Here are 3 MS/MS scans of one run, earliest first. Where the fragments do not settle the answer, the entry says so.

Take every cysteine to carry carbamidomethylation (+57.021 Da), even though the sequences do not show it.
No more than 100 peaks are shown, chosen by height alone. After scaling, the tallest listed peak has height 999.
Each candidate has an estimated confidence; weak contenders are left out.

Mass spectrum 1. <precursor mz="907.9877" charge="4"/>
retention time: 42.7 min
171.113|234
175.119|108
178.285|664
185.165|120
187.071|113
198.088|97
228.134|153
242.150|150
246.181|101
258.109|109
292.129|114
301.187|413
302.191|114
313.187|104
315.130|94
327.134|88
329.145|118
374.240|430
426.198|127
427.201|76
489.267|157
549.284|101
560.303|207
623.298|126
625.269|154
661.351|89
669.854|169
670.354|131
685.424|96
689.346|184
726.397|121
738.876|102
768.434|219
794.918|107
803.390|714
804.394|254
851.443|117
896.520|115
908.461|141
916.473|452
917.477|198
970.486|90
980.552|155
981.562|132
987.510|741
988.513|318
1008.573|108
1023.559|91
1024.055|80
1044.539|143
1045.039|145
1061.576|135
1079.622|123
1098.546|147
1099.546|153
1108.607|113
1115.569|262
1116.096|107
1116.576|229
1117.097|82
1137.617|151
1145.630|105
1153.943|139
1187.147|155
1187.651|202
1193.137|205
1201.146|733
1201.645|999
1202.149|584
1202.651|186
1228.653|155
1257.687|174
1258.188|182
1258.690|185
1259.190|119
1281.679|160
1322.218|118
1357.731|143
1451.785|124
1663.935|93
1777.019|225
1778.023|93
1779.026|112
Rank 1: VAGEALSRPVVSDGLVLIHTSNGQLQALNEADGAVK 99%
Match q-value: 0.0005
Peak identities: 1201.645 b24++ 13C, 987.510 y10, 1201.146 b24++, 803.390 y8, 1202.149 b24++ 13C2, 916.473 y9, 374.240 y4, 988.513 y10 13C, 1115.569 y11, 804.394 y8 13C, 171.113 b2, 1116.576 y11 13C, 1777.019 b18, 560.303 y6, 917.477 y9 13C, 1202.651 b24++ 13C3, 1258.690 b25++ 13C2, 689.346 y7, 1258.188 b25++ 13C, 1257.687 b25++, 669.854 b14++, 1281.679 b13, 489.267 y5, 1228.653 y12, 980.552 b10, 228.134 b3, 1099.546 y11-NH3 13C, 1137.617 y22-NH3++, 242.150 internal QL, 1098.546 y11-NH3, 981.562 b10 13C, 670.354 b14++ 13C, 1451.785 b15, 1079.622 b11, 726.397 b15++, 1259.190 b25++ 13C3, 329.145 internal AGEA, 1108.607 b22++, 187.071 internal GE, 1779.026 b18 13C2, 258.109 internal AGE, 313.187 internal LQA, 246.181 y2, 549.284 y11-H2O++, 315.130 internal NEA, 1663.935 b17, 1778.023 b18 13C, 970.486 y10-NH3

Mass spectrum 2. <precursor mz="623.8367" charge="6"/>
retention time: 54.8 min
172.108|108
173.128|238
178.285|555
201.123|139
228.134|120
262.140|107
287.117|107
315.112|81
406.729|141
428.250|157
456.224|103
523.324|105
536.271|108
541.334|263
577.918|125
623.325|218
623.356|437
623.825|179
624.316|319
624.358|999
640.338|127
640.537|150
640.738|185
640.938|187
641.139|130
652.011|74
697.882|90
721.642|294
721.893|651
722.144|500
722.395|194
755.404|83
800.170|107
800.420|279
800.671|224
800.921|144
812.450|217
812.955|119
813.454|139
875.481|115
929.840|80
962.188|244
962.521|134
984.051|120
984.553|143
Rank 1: TVINIPGCPPNPHNFLATVAHIITYGKPPKLDDK 60%
Peak identities: 541.334 b5, 173.128 a2, 812.450 y7, 428.250 b4, 984.553 y18++ 13C, 406.729 y7++, 813.454 y7 13C, 201.123 b2, 984.051 y18++, 262.140 y2, 523.324 b5-H2O, 315.112 internal PGC

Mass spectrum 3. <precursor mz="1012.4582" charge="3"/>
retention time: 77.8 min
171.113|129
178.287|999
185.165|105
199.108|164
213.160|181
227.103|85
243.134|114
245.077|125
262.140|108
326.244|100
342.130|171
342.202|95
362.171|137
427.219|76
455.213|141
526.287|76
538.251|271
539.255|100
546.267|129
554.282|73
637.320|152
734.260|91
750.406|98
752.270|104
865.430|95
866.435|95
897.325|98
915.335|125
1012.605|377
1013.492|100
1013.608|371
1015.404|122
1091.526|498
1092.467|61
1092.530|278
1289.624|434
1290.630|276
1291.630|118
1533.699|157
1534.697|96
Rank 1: TSGCSGMAYVLEFVDEPTPEDIVFEDK 90%
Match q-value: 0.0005
Peak identities: 1091.526 y9, 1289.624 y11, 1092.530 y9 13C, 1290.630 y11 13C, 538.251 y4, 213.160 internal VL, 342.130 internal DEP, 199.108 internal PT, 1533.699 y13, 637.320 y5, 455.213 internal PEDI, 362.171 internal FVD, 546.267 y9++, 171.113 internal PT-CO, 245.077 internal DE, 915.335 b9, 1291.630 y11 13C2, 243.134 internal LE, 262.140 y2, 185.165 internal VL-CO, 752.270 b8, 539.255 y4 13C, 750.406 y6, 897.325 b9-H2O, 1534.697 y13 13C, 866.435 y7 13C, 342.202 internal VLE, 865.430 y7, 734.260 b8-H2O, 227.103 internal EP, 554.282 internal PEDIV

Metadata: Taxonomy: Escherichia coli. The enzyme used for digestion was trypsin. The instrument in this experiment was Orbitrap Fusion Lumos.